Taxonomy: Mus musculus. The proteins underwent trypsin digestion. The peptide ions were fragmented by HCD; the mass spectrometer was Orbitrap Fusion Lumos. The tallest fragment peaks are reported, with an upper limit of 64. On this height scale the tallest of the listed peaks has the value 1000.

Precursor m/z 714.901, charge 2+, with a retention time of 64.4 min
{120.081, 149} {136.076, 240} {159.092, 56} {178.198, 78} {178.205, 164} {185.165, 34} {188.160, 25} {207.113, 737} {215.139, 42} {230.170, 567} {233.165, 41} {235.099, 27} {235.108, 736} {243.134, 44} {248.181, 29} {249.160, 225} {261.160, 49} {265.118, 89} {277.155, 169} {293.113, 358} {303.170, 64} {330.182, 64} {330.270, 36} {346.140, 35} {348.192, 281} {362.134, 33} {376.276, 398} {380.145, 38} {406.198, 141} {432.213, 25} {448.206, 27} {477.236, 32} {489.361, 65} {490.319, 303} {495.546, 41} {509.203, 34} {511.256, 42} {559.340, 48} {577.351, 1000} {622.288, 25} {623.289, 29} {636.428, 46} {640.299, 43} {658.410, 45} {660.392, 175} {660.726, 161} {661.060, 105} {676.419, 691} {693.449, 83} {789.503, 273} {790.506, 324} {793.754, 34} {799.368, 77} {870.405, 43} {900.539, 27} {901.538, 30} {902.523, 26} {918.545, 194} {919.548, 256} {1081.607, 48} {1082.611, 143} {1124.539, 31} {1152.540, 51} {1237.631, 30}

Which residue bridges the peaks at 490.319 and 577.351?
A residue mass of 87.032, that of serine (S), matches the observed gap of 87.032.

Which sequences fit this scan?
  SFLYEIVSNK(+229.16)	0.99

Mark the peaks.
- imm(F), 120.081
- imm(Y), 136.076
- a2, 207.113
- internal EI-CO, 215.139
- tag ion, 230.170
- internal FL-CO, 233.165
- b2, 235.108
- internal EI, 243.134
- internal LY-CO, 249.160
- internal FL, 261.160
- internal YE-CO, 265.118
- internal LY, 277.155
- internal YE, 293.113
- b3-H2O, 330.182
- b3, 348.192
- y1, 376.276
- internal LYE, 406.198
- y2, 490.319
- b4, 511.256
- y3-H2O, 559.340
- y3, 577.351
- b5-H2O, 622.288
- b5, 640.299
- y4-H2O, 658.410
- y4, 676.419
- y5, 789.503
- y6-H2O, 900.539
- y6-H2O M+1, 901.538
- y6, 918.545
- y7, 1081.607

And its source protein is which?
Deoxynucleoside triphosphate triphosphohydrolase SAMHD1 (Samhd1, Q60710), residues 327 to 336.

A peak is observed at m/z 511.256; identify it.
m/z 511.256 is labelled b4, which refers to the first 4 residues (SFLY), charge 1+.

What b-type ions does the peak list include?
b2, b3, b4 and b5.

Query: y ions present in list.
y1, y2, y3, y4, y5, y6 and y7.